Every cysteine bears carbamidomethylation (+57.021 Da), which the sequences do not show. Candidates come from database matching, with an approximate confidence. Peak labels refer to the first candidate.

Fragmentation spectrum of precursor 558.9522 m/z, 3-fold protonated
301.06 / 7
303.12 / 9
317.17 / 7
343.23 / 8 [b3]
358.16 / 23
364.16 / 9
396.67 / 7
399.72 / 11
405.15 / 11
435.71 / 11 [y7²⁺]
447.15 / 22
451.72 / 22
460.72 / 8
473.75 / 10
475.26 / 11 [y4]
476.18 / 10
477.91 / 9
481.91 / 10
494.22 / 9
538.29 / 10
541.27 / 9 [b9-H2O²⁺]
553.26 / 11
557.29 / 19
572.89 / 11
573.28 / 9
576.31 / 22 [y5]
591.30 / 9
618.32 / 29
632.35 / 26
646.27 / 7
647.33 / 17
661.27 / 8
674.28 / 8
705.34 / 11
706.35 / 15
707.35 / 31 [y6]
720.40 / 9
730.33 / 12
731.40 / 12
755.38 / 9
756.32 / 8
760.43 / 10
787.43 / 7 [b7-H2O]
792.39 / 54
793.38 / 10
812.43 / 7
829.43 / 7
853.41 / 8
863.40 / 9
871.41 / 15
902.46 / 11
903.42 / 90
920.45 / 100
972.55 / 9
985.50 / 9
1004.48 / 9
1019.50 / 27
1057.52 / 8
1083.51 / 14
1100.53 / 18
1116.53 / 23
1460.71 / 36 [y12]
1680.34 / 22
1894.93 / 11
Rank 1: LTKEFSVYMTKDGR
Certainty: strong, 90%
PTMs: none
Theoretical neutral mass: 1673.8447 Da
Precursor mass error: -5.9 ppm
Source protein: Aspartate aminotransferase, mitochondrial (Got2, P05202)
Neutral mass: 1673.835 Da

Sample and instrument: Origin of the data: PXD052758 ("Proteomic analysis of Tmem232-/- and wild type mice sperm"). Sample: Mus musculus. Sample details: material: sperm from caudal epididymis; time: 8 weeks old; multiplexed genotypes: Tmem232 knockout and wild type. The proteins underwent trypsin digestion. Tandem mass spectra were obtained on timsTOF Pro. Peaks come from MaxQuant's processed lists, in which most multiply charged fragments are given as 1+.